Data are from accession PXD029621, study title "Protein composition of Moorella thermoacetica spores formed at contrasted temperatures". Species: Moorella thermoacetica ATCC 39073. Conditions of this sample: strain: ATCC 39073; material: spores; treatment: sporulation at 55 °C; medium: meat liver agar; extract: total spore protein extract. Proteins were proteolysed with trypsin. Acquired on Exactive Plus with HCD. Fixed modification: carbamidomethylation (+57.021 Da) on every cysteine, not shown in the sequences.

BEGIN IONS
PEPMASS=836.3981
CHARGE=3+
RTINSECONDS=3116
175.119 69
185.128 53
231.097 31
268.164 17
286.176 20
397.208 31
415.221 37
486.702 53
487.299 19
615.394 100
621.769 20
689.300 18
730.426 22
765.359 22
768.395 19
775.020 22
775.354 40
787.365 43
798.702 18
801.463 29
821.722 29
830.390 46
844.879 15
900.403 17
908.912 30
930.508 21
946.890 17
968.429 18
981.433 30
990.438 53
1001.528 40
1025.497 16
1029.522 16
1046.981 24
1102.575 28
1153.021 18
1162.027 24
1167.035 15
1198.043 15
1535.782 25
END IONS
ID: IATEIYGADGVNYTAEADKAIQR with a potassium ion in place of a proton (+37.956 Da); the site is not settled
ID confidence: 0.90
Peak identities: 175.119 (y1), 185.128 (b2), 231.097 (internal TE), 268.164 (b3-H2O), 286.176 (b3), 397.208 (b4-H2O), 415.221 (b4), 487.299 (y4), 615.394 (y5), 730.426 (y6), 768.395 (y14++), 775.020 (y21+++), 775.354 (y21+++ iso1), 798.702 (y22+++), 801.463 (y7), 830.390 (precursor-H2O+++), 844.879 (y15++), 900.403 (y17-NH3++), 908.912 (y17++), 930.508 (y8), 981.433 (y18-H2O++), 990.438 (y18++), 1001.528 (y9), 1046.981 (y19++), 1102.575 (y10), 1153.021 (y21-H2O++), 1162.027 (y21++), 1167.035 (b22++), 1535.782 (y14)